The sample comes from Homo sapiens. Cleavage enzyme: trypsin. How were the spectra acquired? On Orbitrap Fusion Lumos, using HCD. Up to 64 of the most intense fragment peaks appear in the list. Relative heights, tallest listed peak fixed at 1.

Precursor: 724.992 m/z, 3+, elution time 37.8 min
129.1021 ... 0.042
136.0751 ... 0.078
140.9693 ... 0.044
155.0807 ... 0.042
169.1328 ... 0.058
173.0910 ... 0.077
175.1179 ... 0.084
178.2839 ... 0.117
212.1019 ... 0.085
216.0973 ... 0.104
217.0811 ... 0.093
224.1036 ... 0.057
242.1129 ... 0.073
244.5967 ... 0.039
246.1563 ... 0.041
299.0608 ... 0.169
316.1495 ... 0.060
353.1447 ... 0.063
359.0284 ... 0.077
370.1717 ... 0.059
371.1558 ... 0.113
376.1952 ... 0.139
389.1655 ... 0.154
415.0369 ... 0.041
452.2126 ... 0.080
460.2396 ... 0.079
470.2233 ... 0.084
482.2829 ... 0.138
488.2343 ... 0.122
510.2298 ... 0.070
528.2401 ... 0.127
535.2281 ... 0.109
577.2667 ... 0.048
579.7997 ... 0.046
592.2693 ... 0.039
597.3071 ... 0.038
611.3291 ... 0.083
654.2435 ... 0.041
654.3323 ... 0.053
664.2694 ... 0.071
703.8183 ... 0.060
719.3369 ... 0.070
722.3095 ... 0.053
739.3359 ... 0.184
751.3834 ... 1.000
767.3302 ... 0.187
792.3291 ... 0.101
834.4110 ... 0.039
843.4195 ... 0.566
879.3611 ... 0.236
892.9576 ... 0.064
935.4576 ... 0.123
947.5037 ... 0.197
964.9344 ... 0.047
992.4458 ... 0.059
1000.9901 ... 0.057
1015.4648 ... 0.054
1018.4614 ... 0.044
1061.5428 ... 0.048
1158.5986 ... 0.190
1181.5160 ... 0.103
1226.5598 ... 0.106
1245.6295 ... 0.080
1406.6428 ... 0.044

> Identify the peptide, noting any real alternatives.
SQEDGHIPPGYISQEAC(+57.02)ER
Match probability: 99%

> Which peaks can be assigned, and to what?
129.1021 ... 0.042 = ?
136.0751 ... 0.078 = imm. Y
140.9693 ... 0.044 = ?
155.0807 ... 0.042 = ?
169.1328 ... 0.058 = ?
173.0910 ... 0.077 = ?
175.1179 ... 0.084 = y(1)
178.2839 ... 0.117 = ?
212.1019 ... 0.085 = ?
216.0973 ... 0.104 = b(2)
217.0811 ... 0.093 = ?
224.1036 ... 0.057 = ?
242.1129 ... 0.073 = ?
244.5967 ... 0.039 = ?
246.1563 ... 0.041 = ?
299.0608 ... 0.169 = ?
316.1495 ... 0.060 = ?
353.1447 ... 0.063 = ?
359.0284 ... 0.077 = ?
370.1717 ... 0.059 = ?
371.1558 ... 0.113 = ?
376.1952 ... 0.139 = ?
389.1655 ... 0.154 = ?
415.0369 ... 0.041 = ?
452.2126 ... 0.080 = ?
460.2396 ... 0.079 = ?
470.2233 ... 0.084 = ?
482.2829 ... 0.138 = ?
488.2343 ... 0.122 = ?
510.2298 ... 0.070 = ?
528.2401 ... 0.127 = ?
535.2281 ... 0.109 = y(4)
577.2667 ... 0.048 = ?
579.7997 ... 0.046 = ?
592.2693 ... 0.039 = ?
597.3071 ... 0.038 = ?
611.3291 ... 0.083 = ?
654.2435 ... 0.041 = b(6)
654.3323 ... 0.053 = ?
664.2694 ... 0.071 = y(5)
703.8183 ... 0.060 = y(12)(2+)
719.3369 ... 0.070 = ?
722.3095 ... 0.053 = ?
739.3359 ... 0.184 = a(7)
751.3834 ... 1.000 = ?
767.3302 ... 0.187 = b(7)
792.3291 ... 0.101 = y(6)
834.4110 ... 0.039 = ?
843.4195 ... 0.566 = ?
879.3611 ... 0.236 = y(7)
892.9576 ... 0.064 = ?
935.4576 ... 0.123 = ?
947.5037 ... 0.197 = ?
964.9344 ... 0.047 = ?
992.4458 ... 0.059 = y(8)
1000.9901 ... 0.057 = ?
1015.4648 ... 0.054 = ?
1018.4614 ... 0.044 = b(10)
1061.5428 ... 0.048 = ?
1158.5986 ... 0.190 = ?
1181.5160 ... 0.103 = b(11)
1226.5598 ... 0.106 = ?
1245.6295 ... 0.080 = ?
1406.6428 ... 0.044 = y(12)